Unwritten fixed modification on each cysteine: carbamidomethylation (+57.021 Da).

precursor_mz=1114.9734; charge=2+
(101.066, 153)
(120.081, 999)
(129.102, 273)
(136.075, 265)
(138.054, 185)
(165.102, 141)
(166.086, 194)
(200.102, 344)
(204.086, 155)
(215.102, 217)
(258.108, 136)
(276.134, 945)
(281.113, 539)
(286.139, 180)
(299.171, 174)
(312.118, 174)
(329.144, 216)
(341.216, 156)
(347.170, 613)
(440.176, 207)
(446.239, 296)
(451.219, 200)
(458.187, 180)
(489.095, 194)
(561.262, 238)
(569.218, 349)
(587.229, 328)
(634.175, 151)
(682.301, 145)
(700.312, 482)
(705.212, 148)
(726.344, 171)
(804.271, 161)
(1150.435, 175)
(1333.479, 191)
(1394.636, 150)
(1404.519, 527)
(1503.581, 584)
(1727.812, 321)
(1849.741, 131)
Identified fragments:
166.086,y1
281.113,y2
451.219,y4
726.344,y6
458.187,b4
587.229,b5
700.312,b6
1333.479,b11
1404.519,b12
1503.581,b13
1849.741,b16
561.262,y5-H2O
312.118,b3-H2O
440.176,b4-H2O
569.218,b5-H2O
682.301,b6-H2O
200.102,int. AQ
215.102,int. VD
258.108,int. QE
276.134,int. FQ
286.139,int. AVD
299.171,int. QAV
329.144,int. EAQ
347.170,int. FQA
446.239,int. AVFQ
120.081,immonium F
Proposed peptide: EEAQEIDCNDEAVFQAVDF
How sure: firm, 99%
Elemental formula: C94H137N23O38S
Calculated mass: 2227.9216 Da
Mass error: +4.8 ppm
Bonds covered: 10 of 18
Order not fixed by the main ion series: E1-Q4, D7-E11, F14-Q15

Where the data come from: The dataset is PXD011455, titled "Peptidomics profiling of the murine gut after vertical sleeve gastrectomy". Organism(s): Mus musculus. Sample details: extract: 80% acetonitrile supernatant, HLB solid phase extraction, reduced and alkylated peptides. Data were acquired on peptides that had not been treated with a protease. Mass spectrometer used: Q Exactive.